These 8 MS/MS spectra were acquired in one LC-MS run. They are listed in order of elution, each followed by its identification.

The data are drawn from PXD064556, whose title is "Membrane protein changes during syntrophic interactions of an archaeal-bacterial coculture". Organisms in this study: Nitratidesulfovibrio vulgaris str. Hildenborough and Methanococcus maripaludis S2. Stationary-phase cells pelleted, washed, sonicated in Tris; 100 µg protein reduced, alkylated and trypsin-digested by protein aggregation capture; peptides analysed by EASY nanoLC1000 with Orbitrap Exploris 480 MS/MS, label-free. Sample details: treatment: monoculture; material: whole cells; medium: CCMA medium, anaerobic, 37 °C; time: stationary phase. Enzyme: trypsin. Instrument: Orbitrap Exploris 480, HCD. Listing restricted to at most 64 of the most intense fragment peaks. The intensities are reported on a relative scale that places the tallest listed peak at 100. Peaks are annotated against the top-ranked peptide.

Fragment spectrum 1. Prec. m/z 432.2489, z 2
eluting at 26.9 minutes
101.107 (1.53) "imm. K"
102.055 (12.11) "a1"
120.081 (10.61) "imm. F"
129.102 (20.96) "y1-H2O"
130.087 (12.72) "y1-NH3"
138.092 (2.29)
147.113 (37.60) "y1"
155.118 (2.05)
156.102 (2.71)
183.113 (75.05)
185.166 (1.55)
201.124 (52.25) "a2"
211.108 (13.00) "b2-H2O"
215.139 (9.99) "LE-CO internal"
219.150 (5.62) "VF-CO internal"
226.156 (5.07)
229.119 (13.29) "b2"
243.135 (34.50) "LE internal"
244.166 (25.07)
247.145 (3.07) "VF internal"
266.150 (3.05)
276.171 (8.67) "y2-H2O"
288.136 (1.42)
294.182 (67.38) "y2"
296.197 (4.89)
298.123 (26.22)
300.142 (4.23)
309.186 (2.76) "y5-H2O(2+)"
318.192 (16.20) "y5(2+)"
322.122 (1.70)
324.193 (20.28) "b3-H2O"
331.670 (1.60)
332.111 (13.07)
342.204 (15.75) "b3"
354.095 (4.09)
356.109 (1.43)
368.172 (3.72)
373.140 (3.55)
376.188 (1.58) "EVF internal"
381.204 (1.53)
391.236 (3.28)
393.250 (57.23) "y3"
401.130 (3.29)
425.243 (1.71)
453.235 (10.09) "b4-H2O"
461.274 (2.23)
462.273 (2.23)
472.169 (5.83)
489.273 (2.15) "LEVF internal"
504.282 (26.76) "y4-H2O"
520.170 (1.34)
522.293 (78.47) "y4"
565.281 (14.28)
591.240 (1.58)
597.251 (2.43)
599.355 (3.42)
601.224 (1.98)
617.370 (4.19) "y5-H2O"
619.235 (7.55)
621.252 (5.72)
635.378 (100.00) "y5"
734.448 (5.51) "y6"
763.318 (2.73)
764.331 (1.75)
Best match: EVLEVFK 99%
Molecular formula: C41H66N8O12 | Calculated monoisotopic mass: 862.4800 Da | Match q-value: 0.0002 | Measured neutral mass: 862.483 Da

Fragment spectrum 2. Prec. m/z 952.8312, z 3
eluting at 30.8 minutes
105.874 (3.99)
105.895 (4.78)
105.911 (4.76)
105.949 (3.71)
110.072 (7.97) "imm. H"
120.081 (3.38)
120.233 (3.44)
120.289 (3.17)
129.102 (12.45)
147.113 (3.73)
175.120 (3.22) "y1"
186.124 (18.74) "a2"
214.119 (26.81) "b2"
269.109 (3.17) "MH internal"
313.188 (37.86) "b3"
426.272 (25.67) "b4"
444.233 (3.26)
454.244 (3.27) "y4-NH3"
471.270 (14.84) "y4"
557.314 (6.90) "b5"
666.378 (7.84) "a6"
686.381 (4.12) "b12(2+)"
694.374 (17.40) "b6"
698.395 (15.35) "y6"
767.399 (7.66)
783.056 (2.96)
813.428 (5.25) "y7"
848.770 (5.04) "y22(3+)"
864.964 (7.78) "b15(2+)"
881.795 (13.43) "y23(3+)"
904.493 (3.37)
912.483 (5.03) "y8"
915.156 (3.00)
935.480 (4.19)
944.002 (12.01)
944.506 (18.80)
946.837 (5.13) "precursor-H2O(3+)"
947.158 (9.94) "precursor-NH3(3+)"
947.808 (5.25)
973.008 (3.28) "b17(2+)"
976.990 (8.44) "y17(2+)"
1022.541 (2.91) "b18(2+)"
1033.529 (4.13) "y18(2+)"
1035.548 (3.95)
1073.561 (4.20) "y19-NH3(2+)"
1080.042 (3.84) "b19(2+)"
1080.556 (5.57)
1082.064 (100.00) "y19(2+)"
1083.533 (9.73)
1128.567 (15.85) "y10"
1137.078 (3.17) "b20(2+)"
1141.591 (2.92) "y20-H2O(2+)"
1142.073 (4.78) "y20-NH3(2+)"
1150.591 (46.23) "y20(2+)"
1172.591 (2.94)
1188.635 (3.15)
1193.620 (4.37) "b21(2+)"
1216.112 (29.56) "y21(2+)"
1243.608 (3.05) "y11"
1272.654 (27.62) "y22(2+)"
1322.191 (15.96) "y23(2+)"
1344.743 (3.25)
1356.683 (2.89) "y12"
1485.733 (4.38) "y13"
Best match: NVVIMHPLPRVDEIDSEVDNIPQAR 99%
Molecular formula: C123H202N36O40S | Calculated monoisotopic mass: 2855.4600 Da | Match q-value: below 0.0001 | Measured neutral mass: 2855.472 Da

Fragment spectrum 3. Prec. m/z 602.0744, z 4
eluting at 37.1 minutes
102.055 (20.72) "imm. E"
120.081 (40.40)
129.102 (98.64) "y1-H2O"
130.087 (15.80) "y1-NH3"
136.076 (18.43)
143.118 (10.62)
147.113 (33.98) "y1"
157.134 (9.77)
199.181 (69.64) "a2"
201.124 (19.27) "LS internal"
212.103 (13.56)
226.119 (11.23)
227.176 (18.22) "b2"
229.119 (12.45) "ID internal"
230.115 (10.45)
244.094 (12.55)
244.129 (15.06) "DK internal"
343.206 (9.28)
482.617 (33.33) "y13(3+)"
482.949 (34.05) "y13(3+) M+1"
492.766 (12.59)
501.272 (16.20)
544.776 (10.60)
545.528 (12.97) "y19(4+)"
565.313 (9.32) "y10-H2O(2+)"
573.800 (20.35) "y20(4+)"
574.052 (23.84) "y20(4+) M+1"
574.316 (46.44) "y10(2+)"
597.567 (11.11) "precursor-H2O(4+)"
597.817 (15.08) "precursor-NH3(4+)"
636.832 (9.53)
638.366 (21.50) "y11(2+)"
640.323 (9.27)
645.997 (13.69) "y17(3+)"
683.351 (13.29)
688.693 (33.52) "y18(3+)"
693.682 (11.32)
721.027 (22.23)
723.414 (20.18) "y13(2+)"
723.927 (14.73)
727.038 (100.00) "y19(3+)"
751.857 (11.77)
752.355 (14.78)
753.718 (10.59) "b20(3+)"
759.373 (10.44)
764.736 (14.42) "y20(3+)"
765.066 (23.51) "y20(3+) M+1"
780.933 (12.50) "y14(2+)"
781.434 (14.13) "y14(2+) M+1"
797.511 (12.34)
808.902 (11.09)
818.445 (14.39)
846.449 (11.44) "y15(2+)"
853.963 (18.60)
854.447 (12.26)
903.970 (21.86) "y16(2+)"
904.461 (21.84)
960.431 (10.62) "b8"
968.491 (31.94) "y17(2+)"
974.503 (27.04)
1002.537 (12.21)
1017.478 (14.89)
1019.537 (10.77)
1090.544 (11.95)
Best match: LIDKEDMDGLKSVLSRLESEK 99%
Molecular formula: C102H177N27O37S | Calculated monoisotopic mass: 2404.2519 Da | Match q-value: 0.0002 | Measured neutral mass: 2404.268 Da

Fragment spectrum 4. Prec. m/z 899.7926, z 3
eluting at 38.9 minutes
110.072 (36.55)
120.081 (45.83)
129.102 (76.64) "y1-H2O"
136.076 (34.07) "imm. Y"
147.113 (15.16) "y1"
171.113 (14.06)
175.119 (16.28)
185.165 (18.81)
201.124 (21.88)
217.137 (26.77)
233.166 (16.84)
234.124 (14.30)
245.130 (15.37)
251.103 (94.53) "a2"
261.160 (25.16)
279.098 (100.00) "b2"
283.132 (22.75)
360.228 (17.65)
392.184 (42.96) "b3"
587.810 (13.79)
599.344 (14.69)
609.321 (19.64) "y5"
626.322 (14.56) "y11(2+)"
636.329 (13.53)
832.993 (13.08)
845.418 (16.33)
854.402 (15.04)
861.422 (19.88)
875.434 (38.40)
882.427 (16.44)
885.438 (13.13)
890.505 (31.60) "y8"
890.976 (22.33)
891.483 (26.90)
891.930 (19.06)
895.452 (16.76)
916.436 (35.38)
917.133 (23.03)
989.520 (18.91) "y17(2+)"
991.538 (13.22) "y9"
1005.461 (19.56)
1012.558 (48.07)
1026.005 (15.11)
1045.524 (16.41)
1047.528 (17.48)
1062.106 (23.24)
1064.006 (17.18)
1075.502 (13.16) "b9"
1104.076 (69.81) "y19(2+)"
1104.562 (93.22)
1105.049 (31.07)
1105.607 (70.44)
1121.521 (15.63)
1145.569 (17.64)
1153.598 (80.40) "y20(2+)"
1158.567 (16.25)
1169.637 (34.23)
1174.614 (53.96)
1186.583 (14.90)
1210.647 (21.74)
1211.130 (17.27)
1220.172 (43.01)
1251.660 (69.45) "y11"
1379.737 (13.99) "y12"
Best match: DYIVNDNIQGWKPYTPAIGEYLK 99%
Molecular formula: C126H185N29O37 | Calculated monoisotopic mass: 2696.3486 Da | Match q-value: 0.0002 | Measured neutral mass: 2696.356 Da

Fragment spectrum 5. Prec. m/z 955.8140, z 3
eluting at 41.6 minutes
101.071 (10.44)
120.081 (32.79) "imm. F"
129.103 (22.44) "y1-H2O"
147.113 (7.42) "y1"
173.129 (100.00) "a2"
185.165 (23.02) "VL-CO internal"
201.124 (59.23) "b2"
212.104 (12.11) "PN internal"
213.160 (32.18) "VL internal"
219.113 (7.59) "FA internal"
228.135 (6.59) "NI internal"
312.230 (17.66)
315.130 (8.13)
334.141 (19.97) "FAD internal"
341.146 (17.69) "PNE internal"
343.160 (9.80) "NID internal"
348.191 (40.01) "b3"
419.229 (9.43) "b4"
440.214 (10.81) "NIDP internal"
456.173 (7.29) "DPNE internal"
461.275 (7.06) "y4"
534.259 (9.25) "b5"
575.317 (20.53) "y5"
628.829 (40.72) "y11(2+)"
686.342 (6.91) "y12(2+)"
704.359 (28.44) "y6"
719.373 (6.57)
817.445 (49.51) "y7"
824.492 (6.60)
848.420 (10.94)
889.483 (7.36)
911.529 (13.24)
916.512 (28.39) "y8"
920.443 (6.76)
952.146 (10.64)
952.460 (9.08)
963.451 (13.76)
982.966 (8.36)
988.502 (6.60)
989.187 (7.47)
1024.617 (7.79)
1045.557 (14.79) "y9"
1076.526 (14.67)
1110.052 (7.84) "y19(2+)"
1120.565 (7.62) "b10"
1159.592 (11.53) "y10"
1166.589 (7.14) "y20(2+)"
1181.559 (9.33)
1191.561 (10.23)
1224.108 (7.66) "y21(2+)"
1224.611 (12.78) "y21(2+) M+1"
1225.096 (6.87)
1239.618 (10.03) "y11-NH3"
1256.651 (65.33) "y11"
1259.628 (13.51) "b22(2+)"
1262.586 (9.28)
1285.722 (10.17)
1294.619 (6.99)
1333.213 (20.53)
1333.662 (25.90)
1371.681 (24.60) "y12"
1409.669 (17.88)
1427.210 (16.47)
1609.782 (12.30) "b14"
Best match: TVFADIDEKTFNIDPNEVLENINSK 99%
Molecular formula: C126H197N31O45 | Calculated monoisotopic mass: 2864.4080 Da | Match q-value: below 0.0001 | Measured neutral mass: 2864.420 Da

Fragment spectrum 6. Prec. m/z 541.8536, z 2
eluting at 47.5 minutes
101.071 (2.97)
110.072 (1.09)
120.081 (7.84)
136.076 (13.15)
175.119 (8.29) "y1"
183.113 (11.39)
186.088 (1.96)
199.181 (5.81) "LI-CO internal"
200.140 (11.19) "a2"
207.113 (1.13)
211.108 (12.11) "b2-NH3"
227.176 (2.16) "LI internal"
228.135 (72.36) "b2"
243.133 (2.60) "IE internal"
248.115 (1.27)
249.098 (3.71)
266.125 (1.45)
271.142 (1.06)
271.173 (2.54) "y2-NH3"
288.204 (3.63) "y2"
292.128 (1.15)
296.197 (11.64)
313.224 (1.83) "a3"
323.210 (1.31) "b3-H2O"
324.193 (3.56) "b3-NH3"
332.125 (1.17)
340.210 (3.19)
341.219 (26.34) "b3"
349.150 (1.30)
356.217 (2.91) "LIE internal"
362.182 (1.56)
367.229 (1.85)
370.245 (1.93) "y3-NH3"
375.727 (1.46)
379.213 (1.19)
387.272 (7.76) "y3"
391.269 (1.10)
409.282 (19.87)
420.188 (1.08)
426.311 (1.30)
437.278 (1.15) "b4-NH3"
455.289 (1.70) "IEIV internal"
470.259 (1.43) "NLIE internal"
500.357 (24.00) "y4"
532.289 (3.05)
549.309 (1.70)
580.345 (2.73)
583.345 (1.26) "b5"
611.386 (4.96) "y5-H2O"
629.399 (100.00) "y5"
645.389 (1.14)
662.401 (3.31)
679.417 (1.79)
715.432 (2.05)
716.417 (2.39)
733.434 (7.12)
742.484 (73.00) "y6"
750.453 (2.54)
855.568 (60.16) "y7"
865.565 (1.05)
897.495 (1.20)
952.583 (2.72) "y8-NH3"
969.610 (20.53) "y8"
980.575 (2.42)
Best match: LNLIEIVLR 99%
Molecular formula: C50H91N13O13 | Calculated monoisotopic mass: 1081.6859 Da | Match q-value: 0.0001 | Measured neutral mass: 1081.693 Da

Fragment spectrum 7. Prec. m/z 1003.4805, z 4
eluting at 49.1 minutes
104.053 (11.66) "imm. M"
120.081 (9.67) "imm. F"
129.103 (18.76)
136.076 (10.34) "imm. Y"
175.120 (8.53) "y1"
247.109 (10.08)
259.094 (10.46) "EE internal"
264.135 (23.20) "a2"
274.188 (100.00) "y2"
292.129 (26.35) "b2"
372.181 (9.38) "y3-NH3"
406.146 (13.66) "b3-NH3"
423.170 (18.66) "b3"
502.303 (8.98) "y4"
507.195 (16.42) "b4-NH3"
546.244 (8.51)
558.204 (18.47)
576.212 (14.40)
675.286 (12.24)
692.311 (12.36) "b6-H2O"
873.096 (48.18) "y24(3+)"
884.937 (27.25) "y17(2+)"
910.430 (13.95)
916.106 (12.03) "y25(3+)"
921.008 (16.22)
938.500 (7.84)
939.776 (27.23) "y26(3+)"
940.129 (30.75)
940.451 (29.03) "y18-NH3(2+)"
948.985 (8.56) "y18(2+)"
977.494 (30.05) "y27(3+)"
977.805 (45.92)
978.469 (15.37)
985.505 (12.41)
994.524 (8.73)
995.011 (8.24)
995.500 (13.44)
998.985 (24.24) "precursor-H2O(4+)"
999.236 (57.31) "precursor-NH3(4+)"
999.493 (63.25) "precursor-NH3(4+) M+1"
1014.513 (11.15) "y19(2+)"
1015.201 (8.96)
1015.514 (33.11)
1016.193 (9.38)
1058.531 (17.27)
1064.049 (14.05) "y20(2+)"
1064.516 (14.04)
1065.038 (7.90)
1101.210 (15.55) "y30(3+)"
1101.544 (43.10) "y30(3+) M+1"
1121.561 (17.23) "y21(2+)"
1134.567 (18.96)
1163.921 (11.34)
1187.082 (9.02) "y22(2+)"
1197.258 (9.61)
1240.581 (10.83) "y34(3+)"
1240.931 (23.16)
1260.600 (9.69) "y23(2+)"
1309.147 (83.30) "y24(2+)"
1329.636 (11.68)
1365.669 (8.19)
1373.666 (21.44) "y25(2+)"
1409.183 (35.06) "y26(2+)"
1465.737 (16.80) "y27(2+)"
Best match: QYMTSVEEIIAEPFMDVMKGSSEALHGAGREDIDVR 90%
Molecular formula: C171H272N46O59S3 | Calculated monoisotopic mass: 4009.8860 Da | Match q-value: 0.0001 | Measured neutral mass: 4009.893 Da

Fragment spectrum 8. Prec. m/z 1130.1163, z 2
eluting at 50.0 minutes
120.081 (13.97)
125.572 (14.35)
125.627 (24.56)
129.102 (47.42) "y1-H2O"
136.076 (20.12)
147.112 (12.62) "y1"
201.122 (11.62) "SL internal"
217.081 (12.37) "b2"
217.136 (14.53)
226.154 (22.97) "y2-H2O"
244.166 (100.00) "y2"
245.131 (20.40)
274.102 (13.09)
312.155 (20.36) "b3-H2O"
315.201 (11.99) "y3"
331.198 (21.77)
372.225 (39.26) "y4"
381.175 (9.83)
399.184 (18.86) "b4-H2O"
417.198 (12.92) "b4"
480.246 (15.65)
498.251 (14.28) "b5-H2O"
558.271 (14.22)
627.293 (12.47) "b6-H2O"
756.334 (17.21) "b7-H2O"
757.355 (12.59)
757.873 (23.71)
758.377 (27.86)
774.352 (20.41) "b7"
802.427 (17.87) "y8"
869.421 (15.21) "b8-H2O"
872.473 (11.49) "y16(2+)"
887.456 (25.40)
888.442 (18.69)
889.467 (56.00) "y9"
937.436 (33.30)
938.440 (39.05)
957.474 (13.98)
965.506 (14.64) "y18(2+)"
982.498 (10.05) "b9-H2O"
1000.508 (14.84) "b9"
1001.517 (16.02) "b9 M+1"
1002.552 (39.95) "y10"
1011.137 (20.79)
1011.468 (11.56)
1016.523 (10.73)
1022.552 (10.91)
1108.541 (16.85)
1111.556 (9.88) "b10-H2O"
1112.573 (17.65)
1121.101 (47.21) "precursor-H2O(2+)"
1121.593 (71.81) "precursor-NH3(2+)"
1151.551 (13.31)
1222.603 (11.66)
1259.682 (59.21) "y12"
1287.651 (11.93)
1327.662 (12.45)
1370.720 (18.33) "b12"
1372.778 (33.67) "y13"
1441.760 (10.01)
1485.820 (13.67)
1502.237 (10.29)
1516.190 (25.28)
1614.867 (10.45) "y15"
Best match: ESLSVEELIEKISSETIGAPK 90%
Molecular formula: C98H167N23O37 | Calculated monoisotopic mass: 2258.1893 Da | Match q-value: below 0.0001 | Measured neutral mass: 2258.218 Da